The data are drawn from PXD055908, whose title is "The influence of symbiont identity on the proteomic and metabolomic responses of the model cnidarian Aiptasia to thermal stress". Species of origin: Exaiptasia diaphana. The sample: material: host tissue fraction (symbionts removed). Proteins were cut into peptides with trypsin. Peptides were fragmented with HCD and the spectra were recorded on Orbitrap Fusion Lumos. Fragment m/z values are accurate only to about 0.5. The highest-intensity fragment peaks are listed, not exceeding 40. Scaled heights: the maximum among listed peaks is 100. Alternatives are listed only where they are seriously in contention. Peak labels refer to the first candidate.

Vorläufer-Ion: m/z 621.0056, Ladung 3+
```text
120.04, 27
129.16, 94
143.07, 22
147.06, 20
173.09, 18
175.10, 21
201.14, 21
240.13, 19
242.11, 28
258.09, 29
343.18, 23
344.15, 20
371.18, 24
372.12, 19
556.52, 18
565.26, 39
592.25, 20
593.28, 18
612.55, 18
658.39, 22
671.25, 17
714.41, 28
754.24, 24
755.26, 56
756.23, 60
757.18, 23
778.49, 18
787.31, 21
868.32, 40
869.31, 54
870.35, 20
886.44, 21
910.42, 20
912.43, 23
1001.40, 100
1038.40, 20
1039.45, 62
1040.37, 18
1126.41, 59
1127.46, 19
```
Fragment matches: 120.04 immonium F | 175.10 y1 | 343.18 y2-NH3 or y5++ | 556.52 y4 | 714.41 y11++ | 778.49 y12++ | 910.42 y7 | 1038.40 y8
ID: TGFQIEFKPQEPVK(cam)R
Match confidence: 25%
Close rivals: TGFQIEFKPQE(cam)PVKR (confidence 15%)
These differ only in where the modification sits.